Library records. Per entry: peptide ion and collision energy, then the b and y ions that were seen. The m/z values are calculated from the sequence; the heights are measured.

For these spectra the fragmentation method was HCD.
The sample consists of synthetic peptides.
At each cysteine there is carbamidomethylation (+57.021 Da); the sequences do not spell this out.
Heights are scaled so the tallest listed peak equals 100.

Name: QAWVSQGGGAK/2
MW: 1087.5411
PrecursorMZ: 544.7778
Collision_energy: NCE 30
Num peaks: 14
147.1128 5 y1
200.1030 18 b2
218.1499 3 y2
275.1714 3 y3
332.1928 5 y4
386.1823 13 b3
389.2143 17 y5
445.2299 1 y9^2+
485.2507 1 b4
517.2729 10 y6
604.3049 100 y7
703.3734 50 y8
889.4526 55 y9
960.4897 8 y10

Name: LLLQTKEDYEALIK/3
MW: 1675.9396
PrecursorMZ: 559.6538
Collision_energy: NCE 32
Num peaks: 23
147.1128 29 y1
227.1754 60 b2
260.1969 24 y2
340.2595 2 b3
373.2809 6 y3
444.3181 14 y4
554.7979 8 y9^2+
573.3607 7 y5
605.3217 25 y10^2+
617.3217 1 b10^2+
652.8403 2 b11^2+
669.3510 17 y11^2+
709.3823 2 b12^2+
725.8930 100 y12^2+
736.4240 13 y6
782.4351 31 y13^2+
851.4509 15 y7
941.5302 2 b8
980.4935 31 y8
1108.5885 15 y9
1209.6361 31 y10
1304.6732 6 b11
1337.6947 2 y11

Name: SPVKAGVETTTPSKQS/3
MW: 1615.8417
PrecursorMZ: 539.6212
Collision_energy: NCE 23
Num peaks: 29
106.0499 5 y1
185.0921 4 b2
234.1084 2 y2
273.6477 24 y5^2+
284.1605 4 b3
324.1716 11 y6^2+
362.2034 2 y3
374.6954 2 y7^2+
384.7162 8 b8^2+
412.2554 2 b4
425.2193 3 y8^2+
435.2400 13 b9^2+
449.2354 2 y4
485.7638 11 b10^2+
489.7405 1 y9^2+
536.2877 17 b11^2+
540.3140 10 b6
546.2882 100 y5
639.3824 3 b7
647.3359 21 y6
692.3776 5 b14^2+
716.8857 3 y14^2+
748.3835 7 y7
756.4069 9 b15^2+
768.4250 7 b8
849.4312 3 y8
869.4727 6 b9
970.5204 4 b10
1071.5681 5 b11

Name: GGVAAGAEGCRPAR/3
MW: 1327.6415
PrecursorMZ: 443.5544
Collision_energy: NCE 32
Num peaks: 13
115.0502 1 b2
175.1190 7 y1
214.1186 18 b3
285.1557 5 b4
343.2088 8 y3
356.1928 1 b5
358.6847 13 y6^2+
423.2060 2 y7^2+
458.7245 5 y8^2+
487.2353 53 y9^2+
522.7538 75 y10^2+
558.2723 100 y11^2+
607.8066 3 y12^2+

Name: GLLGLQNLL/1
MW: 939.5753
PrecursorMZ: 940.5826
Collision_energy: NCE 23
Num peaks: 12
245.1860 2 y2
284.1969 3 b3
341.2183 7 b4
359.2289 2 y3
454.3024 13 b5
487.2875 24 y4
582.3610 23 b6
600.3715 4 y5
657.3930 10 y6
696.4039 53 b7
770.4771 17 y7
809.4880 100 b8

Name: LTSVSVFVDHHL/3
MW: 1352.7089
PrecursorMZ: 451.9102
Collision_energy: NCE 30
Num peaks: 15
132.1019 9 y1
215.1390 39 b2
269.1608 45 y2
310.6612 5 y5^2+
384.1954 33 y6^2+
406.2197 46 y3
433.7296 9 y7^2+
477.2456 24 y8^2+
521.2466 40 y4
526.7798 18 y9^2+
570.2958 13 y10^2+
620.3151 43 y5
767.3835 100 y6
866.4519 21 y7
953.4839 61 y8

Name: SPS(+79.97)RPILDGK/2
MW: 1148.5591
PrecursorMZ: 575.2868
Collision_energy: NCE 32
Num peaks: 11
147.1128 33 y1
185.0921 12 b2
204.1343 100 y2
319.1612 19 y3
399.7452 3 y7^2+
432.2453 8 y4
483.2444 2 y8^2+
508.1915 3 b4
642.3821 13 y6
798.4832 9 y7
946.4394 3 b8

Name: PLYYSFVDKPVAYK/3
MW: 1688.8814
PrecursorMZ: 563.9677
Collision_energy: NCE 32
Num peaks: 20
147.1128 71 y1
211.1441 84 b2
310.1761 25 y2
353.2183 10 y6^2+
374.2074 21 b3
381.2133 15 y3
460.2660 10 y8^2+
533.8002 12 y9^2+
577.3344 100 y5
624.3028 8 b5
658.8479 41 y11^2+
705.4294 29 y6
740.3796 58 y12^2+
771.3712 7 b6
796.9216 21 y13^2+
820.4564 42 y7
919.5247 22 y8
1066.5931 15 y9
1153.6252 35 y10
1316.6885 12 y11